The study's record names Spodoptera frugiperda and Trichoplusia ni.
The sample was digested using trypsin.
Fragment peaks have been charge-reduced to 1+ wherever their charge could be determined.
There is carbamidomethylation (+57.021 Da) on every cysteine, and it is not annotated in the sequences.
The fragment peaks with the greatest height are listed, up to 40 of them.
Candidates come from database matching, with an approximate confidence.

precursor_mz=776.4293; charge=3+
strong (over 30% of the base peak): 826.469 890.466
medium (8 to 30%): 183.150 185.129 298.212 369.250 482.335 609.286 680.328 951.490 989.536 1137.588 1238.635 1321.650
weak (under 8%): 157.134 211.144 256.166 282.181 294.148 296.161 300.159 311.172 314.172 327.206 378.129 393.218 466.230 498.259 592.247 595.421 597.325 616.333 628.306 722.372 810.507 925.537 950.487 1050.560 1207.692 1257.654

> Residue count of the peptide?
The peptide is 22 residues long.

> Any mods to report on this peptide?
Yes. To report: oxidation on M21.

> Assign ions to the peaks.
y2 at 294.148 | y3 at 393.218 | y5 at 609.286 | y6 at 680.328 | y8 at 890.466 | y9 at 989.536 | y12 at 1321.650 | b2 at 185.129 | b3 at 298.212 | b4 at 369.250 | b5 at 482.335 | b6 at 595.421 | b8 at 810.507 | y6-CH4SO at 616.333 | y8-CH4SO at 826.469 | y9-CH4SO at 925.537 | y12-CH4SO at 1257.654 | a2 at 157.134 | PI-CO internal at 183.150 | PI internal at 211.144 | PIA internal at 282.181 | NPV internal at 311.172 | PIASE internal at 498.259 | PIASEV internal at 597.325

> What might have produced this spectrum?
  AIIAIITNPVNSMVPIASEVM[+15.9949]K (almost certain, 99%)

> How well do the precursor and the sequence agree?
Theory gives m/z 776.4286; the error is then +0.9 ppm.

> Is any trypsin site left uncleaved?
There are none.

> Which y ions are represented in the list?
y2, y3, y5, y6, y8, y9 and y12.